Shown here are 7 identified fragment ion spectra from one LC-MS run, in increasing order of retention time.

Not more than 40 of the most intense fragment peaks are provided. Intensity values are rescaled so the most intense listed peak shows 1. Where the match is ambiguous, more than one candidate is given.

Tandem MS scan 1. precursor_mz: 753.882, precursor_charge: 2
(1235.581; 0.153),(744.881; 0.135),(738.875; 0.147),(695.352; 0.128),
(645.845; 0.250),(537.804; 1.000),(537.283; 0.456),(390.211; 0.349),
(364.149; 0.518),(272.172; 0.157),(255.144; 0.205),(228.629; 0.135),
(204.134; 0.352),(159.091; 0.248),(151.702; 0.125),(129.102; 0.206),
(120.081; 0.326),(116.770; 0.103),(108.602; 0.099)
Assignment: SETDARELGIYPR (prob. 90%)
PTMs: none
Taxon: Bacillus atrophaeus
Measured neutral mass: 1505.749 Da
Matched peaks: 537.804 (y9++), 645.845 (y11++), 255.144 (y2-NH3), 272.172 (y2), 1235.581 (b11), 744.881 (precursor-H2O++)

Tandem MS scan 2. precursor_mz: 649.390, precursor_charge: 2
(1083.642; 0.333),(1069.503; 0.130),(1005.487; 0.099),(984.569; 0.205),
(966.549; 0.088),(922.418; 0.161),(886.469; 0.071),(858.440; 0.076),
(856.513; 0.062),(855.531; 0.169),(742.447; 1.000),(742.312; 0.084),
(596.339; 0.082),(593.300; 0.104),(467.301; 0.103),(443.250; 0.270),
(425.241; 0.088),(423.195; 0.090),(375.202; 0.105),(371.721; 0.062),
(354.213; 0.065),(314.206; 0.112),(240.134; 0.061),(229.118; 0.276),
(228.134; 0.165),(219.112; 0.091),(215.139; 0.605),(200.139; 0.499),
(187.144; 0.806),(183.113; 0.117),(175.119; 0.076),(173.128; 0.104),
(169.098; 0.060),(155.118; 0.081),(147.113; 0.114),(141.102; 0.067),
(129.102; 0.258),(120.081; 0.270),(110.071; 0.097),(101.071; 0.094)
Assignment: TIVEIPAGKLEK (prob. 90%)
PTMs: none
Taxon: Bacillus atrophaeus
Measured neutral mass: 1296.765 Da
Matched peaks: 742.447 (y7), 187.144 (a2), 215.139 (b2), 1083.642 (y10), 229.118 (internal-VE), 443.250 (b4), 129.102 (y1-H2O), 984.569 (y9), 855.531 (y8), 147.113 (y1), 314.206 (b3), 425.241 (b4-H2O), 966.549 (y9-H2O), 596.339 (internal-PAGKLE), 141.102 (internal-PA-CO), 354.213 (internal-PAGK), 371.721 (y7++), 169.098 (internal-PA)

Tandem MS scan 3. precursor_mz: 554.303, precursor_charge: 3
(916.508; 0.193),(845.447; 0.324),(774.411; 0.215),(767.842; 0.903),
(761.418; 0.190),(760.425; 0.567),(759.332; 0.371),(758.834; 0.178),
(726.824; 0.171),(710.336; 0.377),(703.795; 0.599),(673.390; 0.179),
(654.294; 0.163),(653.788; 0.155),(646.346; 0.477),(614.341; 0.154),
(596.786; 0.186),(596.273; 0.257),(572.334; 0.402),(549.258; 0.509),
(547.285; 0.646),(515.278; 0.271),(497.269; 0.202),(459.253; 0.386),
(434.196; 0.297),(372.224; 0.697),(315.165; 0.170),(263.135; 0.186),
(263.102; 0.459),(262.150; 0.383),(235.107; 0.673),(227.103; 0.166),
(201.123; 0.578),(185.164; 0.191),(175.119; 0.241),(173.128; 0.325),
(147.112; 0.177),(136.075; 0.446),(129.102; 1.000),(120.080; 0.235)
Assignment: VTSGAVVMGVSTLSPAGK (prob. 99%)
PTMs: none
Taxon: Bacillus atrophaeus
Measured neutral mass: 1659.887 Da
Matched peaks: 129.102 (y1-H2O), 372.224 (y4), 201.123 (b2), 760.425 (y8), 572.334 (y6), 459.253 (y5), 173.128 (a2), 515.278 (b6), 497.269 (b6-H2O), 916.508 (y10), 673.390 (y7), 147.112 (y1), 315.165 (internal-SGAV), 614.341 (b7)

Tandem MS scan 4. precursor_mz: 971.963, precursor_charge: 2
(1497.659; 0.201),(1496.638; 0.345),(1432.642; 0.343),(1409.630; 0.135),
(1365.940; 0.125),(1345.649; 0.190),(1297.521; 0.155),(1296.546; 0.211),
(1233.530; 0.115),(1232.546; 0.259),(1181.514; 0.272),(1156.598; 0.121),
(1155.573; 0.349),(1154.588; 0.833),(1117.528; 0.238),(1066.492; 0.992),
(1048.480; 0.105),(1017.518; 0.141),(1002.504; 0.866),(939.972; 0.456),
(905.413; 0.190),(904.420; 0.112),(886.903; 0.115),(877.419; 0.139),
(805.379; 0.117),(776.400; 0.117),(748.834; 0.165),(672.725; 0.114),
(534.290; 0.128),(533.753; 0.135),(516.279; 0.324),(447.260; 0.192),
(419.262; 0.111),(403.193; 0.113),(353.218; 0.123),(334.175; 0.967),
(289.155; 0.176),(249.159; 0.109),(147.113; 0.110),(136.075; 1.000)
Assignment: GLYLSIDDPEGM(ox)RDAFK (prob. 99%)
PTMs: oxidation on M12
Taxon: Bacillus atrophaeus
Measured neutral mass: 1941.911 Da
Matched peaks: 136.075 (imm(Y)), 1066.492 (y9), 334.175 (b3), 516.279 (b5-H2O), 1181.514 (y10), 1232.546 (y11-CH4SO), 1117.528 (y10-CH4SO), 1296.546 (y11), 447.260 (b4), 748.834 (y13++), 877.419 (b8), 1409.630 (y12), 533.753 (y9++), 534.290 (b5), 805.379 (y14++), 776.400 (y7-CH4SO), 886.903 (y15++), 419.262 (a4), 147.113 (y1), 1048.480 (y9-H2O)

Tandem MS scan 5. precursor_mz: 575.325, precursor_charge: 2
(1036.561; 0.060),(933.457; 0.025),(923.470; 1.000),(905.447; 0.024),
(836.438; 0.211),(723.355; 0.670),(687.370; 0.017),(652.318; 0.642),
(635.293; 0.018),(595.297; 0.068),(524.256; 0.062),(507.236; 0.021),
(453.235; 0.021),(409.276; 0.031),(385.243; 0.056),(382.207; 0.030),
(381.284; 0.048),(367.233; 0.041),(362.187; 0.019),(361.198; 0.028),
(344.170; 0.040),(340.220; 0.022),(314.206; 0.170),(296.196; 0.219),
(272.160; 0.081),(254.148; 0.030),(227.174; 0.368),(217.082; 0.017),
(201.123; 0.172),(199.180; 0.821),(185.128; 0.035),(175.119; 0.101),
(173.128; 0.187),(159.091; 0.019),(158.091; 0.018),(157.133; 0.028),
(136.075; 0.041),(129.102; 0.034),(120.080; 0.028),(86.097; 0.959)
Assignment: LLSLAGAYWR (prob. 99%)
PTMs: none
Taxon: Bacillus atrophaeus
Measured neutral mass: 1148.635 Da
Matched peaks: 923.470 (y8), 86.097 (imm(L/I)), 199.180 (a2), 723.355 (y6), 652.318 (y5), 227.174 (b2), 296.196 (b3-H2O), 836.438 (y7), 173.128 (internal-LS-CO), 201.123 (internal-LS), 314.206 (b3), 175.119 (y1), 272.160 (internal-SLA), 595.297 (y4), 524.256 (y3), 1036.561 (y9), 385.243 (internal-LSLA), 136.075 (imm(Y)), 344.170 (y2-NH3), 185.128 (internal-LA), 409.276 (b4-H2O), 254.148 (internal-SLA-H2O), 361.198 (y2), 157.133 (internal-LA-CO), 507.236 (y3-NH3), 453.235 (y8-H2O++), 159.091 (imm(W)), 635.293 (y5-NH3), 158.091 (y1-NH3)

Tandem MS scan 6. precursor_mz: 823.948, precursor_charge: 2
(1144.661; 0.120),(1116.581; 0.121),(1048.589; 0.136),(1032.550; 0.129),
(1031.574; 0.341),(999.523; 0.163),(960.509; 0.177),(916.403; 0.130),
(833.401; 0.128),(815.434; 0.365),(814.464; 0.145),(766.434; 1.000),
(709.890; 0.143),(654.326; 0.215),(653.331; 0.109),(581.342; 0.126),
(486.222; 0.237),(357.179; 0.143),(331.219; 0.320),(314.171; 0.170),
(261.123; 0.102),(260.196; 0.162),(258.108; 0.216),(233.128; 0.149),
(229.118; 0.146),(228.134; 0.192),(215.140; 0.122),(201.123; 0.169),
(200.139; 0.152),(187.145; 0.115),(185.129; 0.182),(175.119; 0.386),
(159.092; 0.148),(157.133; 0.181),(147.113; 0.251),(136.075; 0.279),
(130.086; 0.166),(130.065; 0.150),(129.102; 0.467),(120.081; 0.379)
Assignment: DLQEIAYILQERR (prob. 99%)
PTMs: none
Taxon: Bacillus atrophaeus
Measured neutral mass: 1645.881 Da
Matched peaks: 766.434 (y12++), 175.119 (y1), 815.434 (precursor-NH3++), 1031.574 (y8-NH3), 331.219 (y2), 136.075 (imm(Y)), 486.222 (b4), 258.108 (internal-QE), 185.129 (internal-IA), 157.133 (internal-IA-CO), 314.171 (internal-EIA), 201.123 (a2), 229.118 (b2), 357.179 (b3), 709.890 (y11++), 1048.589 (y8), 833.401 (b7), 581.342 (y9++), 1144.661 (y9-NH3)

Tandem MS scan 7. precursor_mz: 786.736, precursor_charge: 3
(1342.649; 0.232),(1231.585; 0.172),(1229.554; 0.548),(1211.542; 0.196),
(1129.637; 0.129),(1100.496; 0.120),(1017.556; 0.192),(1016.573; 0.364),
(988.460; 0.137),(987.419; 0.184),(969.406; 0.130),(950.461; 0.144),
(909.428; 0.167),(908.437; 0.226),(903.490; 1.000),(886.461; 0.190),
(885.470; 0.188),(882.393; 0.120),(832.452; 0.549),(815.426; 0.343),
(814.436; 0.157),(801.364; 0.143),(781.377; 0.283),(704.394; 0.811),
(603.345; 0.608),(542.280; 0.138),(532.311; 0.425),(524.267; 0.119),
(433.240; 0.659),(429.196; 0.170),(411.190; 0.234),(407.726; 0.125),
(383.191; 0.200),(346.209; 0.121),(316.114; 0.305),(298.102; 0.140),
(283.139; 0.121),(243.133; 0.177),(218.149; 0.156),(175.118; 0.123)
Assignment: EGEILNDESLELLAQTAVSQAK (prob. 99%)
PTMs: none
Taxon: Bacillus atrophaeus
Measured neutral mass: 2357.186 Da
Matched peaks: 903.490 (y9), 704.394 (y7), 433.240 (y4), 603.345 (y6), 832.452 (y8), 1229.554 (b11), 532.311 (y5), 1016.573 (y10), 815.426 (y8-NH3), 316.114 (b3), 411.190 (b4-H2O), 1342.649 (b12), 1211.542 (b11-H2O), 886.461 (y9-NH3), 885.470 (y9-H2O), 987.419 (b9), 243.133 (internal-EI), 429.196 (b4), 814.436 (y8-H2O), 218.149 (y2), 298.102 (b3-H2O), 542.280 (b5), 969.406 (b9-H2O), 407.726 (y8-H2O++), 346.209 (y3), 882.393 (b8-H2O), 524.267 (b5-H2O)

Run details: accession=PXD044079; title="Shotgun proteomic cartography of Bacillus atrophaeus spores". The sample under study is from Bacillus atrophaeus ATCC 9372. Sample conditions: strain: ATCC 9372; material: spores; extract: SDS-PAGE single band, trypsin digest. Cleaved with trypsin. Acquisition instrument: Q Exactive HF.